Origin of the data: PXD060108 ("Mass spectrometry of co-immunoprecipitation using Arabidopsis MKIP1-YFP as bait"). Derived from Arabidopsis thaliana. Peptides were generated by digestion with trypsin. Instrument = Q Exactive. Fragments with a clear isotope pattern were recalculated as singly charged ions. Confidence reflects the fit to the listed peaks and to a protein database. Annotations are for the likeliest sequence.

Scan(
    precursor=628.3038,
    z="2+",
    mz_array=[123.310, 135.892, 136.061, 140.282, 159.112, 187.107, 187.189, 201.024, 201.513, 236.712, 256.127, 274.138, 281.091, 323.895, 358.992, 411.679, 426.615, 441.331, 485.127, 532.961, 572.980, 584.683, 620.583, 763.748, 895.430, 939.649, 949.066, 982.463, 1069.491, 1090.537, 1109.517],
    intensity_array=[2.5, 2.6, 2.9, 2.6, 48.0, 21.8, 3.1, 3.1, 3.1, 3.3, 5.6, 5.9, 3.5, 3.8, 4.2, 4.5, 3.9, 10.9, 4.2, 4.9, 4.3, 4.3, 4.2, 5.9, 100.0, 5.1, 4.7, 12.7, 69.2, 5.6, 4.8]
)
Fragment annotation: 895.43 y8 | 982.46 y9 +S | 1069.49 y10 +S | 187.11 b2 +SV | 274.14 b3 +S | 256.13 b3-H2O | 159.11 a2
Possible identities:
1. SVSSPFMNTASK (90%)
Modifications: none
Precursor mass error: +1.3 ppm
Share of listed intensity explained: 72%
Precursor neutral mass: 1254.593 Da
Order taken from the database: S1-V2, P5-K12